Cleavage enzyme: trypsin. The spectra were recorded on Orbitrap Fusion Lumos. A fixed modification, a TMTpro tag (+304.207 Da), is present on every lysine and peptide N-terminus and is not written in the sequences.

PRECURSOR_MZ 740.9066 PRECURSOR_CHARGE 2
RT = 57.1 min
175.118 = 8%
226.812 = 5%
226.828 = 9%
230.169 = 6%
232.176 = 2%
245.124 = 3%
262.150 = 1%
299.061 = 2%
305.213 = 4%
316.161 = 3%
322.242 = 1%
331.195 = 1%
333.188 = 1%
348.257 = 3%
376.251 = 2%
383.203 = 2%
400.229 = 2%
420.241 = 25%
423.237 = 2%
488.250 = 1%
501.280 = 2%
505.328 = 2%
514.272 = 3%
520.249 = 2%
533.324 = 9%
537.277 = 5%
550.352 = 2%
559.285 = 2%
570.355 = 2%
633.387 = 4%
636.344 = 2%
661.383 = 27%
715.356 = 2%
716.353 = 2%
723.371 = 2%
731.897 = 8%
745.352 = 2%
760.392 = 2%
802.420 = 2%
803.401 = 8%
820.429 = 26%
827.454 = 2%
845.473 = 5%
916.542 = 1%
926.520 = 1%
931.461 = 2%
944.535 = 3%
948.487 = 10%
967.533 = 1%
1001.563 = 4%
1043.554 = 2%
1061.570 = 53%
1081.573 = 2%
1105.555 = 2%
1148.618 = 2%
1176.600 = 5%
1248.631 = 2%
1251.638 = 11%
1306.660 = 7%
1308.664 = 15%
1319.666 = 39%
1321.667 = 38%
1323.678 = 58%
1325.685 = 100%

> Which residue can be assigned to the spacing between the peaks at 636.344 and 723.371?
The step is 87.027; serine (S) has residue mass 87.032 and matches it.

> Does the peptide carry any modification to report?
None to report.

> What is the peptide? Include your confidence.
1) DIQPSVGFASR 99%

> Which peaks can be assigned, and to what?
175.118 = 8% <y1>
226.812 = 5% <?>
226.828 = 9% <?>
230.169 = 6% <?>
232.176 = 2% <?>
245.124 = 3% <y2-NH3>
262.150 = 1% <y2>
299.061 = 2% <?>
305.213 = 4% <whole tag>
316.161 = 3% <y3-NH3>
322.242 = 1% <?>
331.195 = 1% <?>
333.188 = 1% <y3>
348.257 = 3% <?>
376.251 = 2% <?>
383.203 = 2% <?>
400.229 = 2% <?>
420.241 = 25% <b1>
423.237 = 2% <?>
488.250 = 1% <internal-PSVGF>
501.280 = 2% <?>
505.328 = 2% <a2>
514.272 = 3% <?>
520.249 = 2% <y5-NH3>
533.324 = 9% <b2>
537.277 = 5% <y5>
550.352 = 2% <?>
559.285 = 2% <internal-PSVGFA>
570.355 = 2% <?>
633.387 = 4% <a3>
636.344 = 2% <y6>
661.383 = 27% <b3>
715.356 = 2% <?>
716.353 = 2% <?>
723.371 = 2% <y7>
731.897 = 8% <precursor-H2O 2+>
745.352 = 2% <?>
760.392 = 2% <?>
802.420 = 2% <y8-H2O>
803.401 = 8% <y8-NH3>
820.429 = 26% <y8>
827.454 = 2% <b5-H2O>
845.473 = 5% <b5>
916.542 = 1% <a6>
926.520 = 1% <b6-H2O>
931.461 = 2% <y9-NH3>
944.535 = 3% <b6>
948.487 = 10% <y9>
967.533 = 1% <?>
1001.563 = 4% <b7>
1043.554 = 2% <y10-H2O>
1061.570 = 53% <y10>
1081.573 = 2% <?>
1105.555 = 2% <?>
1148.618 = 2% <b8>
1176.600 = 5% <?>
1248.631 = 2% <?>
1251.638 = 11% <?>
1306.660 = 7% <?>
1308.664 = 15% <?>
1319.666 = 39% <?>
1321.667 = 38% <?>
1323.678 = 58% <?>
1325.685 = 100% <?>

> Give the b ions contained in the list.
b1, b2, b3, b5, b6, b7 and b8.

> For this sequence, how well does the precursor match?
Error -1.3 ppm vs. calculated m/z 740.9076.

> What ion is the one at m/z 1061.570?
The ion observed at m/z 1061.570 is y10. It represents the last 10 residues (IQPSVGFASR), charge 1+.